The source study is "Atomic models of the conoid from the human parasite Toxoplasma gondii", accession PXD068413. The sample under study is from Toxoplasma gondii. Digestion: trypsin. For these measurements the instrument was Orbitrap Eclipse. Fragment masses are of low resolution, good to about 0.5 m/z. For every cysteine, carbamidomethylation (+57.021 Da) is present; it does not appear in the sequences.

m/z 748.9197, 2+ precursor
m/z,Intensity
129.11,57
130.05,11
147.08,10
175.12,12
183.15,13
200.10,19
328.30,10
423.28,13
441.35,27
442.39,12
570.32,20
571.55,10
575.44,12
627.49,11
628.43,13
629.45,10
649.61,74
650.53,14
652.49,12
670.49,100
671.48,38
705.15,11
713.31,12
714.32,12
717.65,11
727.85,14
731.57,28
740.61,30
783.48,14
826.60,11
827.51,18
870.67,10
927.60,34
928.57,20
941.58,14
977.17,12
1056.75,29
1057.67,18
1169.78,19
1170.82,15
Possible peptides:
#1 AQKLEGSLPPSLEK, 99%
Share of listed intensity explained: 72%; Protein's organism: Toxoplasma gondii; Residues whose order the peaks leave open: A1-Q2, P9-E13
Assigned peaks: 129.11: y1-H2O | 147.08: y1 | 183.15: b2-NH3 | 200.10: b2 | 328.30: b3 | 423.28: b4-H2O | 441.35: b4 | 570.32: b5 | 627.49: b6 | 649.61: y12²⁺ | 652.49: y6-H2O | 670.49: y6 | 671.48: y6 M+1 | 714.32: b7 | 783.48: y7 | 827.51: b8 | 870.67: y8 | 927.60: y9 | 928.57: y9 M+1 | 1056.75: y10 | 1057.67: y10 M+1 | 1169.78: y11 | 1170.82: y11 M+1